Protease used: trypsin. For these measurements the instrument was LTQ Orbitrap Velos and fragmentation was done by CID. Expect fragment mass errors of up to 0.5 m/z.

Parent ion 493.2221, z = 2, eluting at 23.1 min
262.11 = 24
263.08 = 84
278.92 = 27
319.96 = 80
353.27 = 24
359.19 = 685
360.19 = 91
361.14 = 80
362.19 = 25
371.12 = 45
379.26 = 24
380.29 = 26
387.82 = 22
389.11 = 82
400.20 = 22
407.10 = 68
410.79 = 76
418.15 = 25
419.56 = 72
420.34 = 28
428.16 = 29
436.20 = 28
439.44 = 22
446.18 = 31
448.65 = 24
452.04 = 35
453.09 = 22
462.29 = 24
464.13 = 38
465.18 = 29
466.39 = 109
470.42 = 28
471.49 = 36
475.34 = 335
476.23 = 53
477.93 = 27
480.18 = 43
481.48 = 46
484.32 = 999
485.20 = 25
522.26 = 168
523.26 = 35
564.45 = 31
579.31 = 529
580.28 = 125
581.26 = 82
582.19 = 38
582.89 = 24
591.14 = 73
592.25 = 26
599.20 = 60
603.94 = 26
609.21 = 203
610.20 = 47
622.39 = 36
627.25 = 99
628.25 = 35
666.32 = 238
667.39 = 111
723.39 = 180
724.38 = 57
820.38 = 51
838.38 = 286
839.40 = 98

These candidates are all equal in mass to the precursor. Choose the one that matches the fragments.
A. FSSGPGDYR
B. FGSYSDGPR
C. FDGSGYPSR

Option C: FDGSGYPSR. A count of matched b and y ions gives 5 for A, 2 for B and 14 for C.

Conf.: 0.99
Annotation: 262.11 = y2, 359.19 = y3, 522.26 = y4, 579.31 = y5, 666.32 = y6, 723.39 = y7, 838.38 = y8, 263.08 = b2, 407.10 = b4, 464.13 = b5, 627.25 = b6, 820.38 = y8-H2O, 389.11 = b4-H2O, 446.18 = b5-H2O, 609.21 = b6-H2O, 436.20 = a5, 484.32 = p-H2O²⁺, 360.19 = y3+i, 523.26 = y4+i, 580.28 = y5+i, 610.20 = b6-H2O+i, 628.25 = b6+i, 667.39 = y6+i, 839.40 = y8+i